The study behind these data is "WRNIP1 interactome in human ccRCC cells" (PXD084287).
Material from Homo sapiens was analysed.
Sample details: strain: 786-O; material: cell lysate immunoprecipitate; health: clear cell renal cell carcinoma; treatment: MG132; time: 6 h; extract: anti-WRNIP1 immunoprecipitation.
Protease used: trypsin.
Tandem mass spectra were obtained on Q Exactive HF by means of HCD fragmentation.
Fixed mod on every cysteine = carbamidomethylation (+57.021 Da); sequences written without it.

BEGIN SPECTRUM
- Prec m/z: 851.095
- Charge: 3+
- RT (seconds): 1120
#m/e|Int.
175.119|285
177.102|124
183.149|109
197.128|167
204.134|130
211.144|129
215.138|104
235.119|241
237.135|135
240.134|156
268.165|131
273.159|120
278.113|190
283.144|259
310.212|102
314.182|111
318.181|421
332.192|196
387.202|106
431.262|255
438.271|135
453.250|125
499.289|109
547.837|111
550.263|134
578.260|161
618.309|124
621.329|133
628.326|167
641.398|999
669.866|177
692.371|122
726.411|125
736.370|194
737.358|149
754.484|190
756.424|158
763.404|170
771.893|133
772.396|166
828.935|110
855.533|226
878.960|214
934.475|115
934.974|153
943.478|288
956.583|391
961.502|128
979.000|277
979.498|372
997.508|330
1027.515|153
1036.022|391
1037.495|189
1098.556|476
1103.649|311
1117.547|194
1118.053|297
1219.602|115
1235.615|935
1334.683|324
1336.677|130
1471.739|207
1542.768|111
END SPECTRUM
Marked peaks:
| m/z | ion |
|---|---|
| 175.12 | y1 |
| 197.13 | TL-H2O internal |
| 215.14 | TL internal |
| 237.14 | HV internal |
| 278.11 | YN internal |
| 318.18 | b3 |
| 578.26 | b5-NH3 |
| 618.31 | y11++ |
| 621.33 | y5 |
| 692.37 | y6 |
| 736.37 | y13++ |
| 763.40 | y7 |
| 771.89 | y14++ |
| 772.40 | y14++ iso1 |
| 878.96 | y16++ |
| 934.48 | y17-H2O++ |
| 934.97 | y17-NH3++ |
| 943.48 | y17++ |
| 979.00 | y18++ |
| 979.50 | y9-H2O |
| 997.51 | y9 |
| 1027.52 | y19-NH3++ |
| 1036.02 | y19++ |
| 1098.56 | y10 |
| 1117.55 | y20++ |
| 1118.05 | y20++ iso1 |
| 1219.60 | y22++ |
| 1235.62 | y11 |
| 1334.68 | y12 |
| 1471.74 | y13 |
| 1542.77 | y14 |
Interpretation: LGFYNAETLAHVHTFSAAFLGER
How sure: almost certain, 99%
Alternative assignments: -
Calculated monoisotopic mass: 2550.2656 Da
Backbone bonds with an ion: 16 of 22
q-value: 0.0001
Protein match: E3 ubiquitin-protein ligase TRIM41 (TRIM41, Q8WV44)
Protein positions: 590-612
Measured neutral mass: 2550.263 Da